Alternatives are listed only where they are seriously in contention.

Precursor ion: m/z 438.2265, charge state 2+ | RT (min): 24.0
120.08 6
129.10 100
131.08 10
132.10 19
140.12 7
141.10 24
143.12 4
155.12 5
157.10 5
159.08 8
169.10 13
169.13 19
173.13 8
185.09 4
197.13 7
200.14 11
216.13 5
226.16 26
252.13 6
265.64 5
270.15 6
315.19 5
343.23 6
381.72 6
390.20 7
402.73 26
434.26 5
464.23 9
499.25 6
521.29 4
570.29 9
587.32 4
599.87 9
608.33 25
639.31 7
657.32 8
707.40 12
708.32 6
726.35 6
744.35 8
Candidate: KPDSAASSL 75%; alternatively KASDPASSL 20%
Peak identities (best match): {"y1": 132.10, "b2": 226.16, "b5": 499.25, "b6": 570.29, "b7": 657.32, "b8": 744.35, "b7-H2O": 639.31, "b8-H2O": 726.35}
Probably mixed in: APVSSKSSL, charge 2, m/z 438.25; its peaks: b2 169.10, y4 434.26, y5 521.29, y6 608.33, y7 707.40

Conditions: In terms of species, the sample is from Homo sapiens. Tumor tissue or ascites cells lysed in detergent buffer, precleared on Protein A-Sepharose, HLA class I-peptide complexes immunoaffinity-enriched, peptides eluted with 1% TFA and C18 stage-tip purified; LC-MS/MS on Orbitrap Eclipse, searched against RNA-seq-derived noncoding database. Recorded for this sample: clinical group: metastatic ovarian cancer; extract: HLA class I immunopeptidome. There was no protease digestion in this experiment. The instrument was Orbitrap Eclipse, and the fragmentation method was HCD.